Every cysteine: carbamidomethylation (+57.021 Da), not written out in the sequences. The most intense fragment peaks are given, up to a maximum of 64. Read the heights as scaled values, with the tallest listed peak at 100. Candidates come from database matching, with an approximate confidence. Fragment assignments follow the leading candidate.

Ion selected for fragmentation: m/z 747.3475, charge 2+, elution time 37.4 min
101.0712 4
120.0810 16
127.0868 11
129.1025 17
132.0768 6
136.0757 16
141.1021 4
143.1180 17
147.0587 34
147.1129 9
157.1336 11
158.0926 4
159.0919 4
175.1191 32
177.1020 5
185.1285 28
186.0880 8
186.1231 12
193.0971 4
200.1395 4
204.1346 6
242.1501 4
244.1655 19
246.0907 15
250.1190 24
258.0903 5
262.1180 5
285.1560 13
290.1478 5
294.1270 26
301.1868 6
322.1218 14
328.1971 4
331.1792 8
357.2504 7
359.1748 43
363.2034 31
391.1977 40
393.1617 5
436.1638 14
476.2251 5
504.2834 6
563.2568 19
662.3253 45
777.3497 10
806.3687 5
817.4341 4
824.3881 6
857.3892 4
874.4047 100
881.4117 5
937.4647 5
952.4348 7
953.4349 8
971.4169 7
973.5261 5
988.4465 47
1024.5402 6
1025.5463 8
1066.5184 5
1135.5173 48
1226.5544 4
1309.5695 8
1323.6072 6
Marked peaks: no assignments
ID: none found

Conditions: The origin of the sample is Equus caballus. The sample: material: embryo (conceptus). Proteins were digested with trypsin. Instrument used: Q Exactive HF. Fragmentation used: HCD.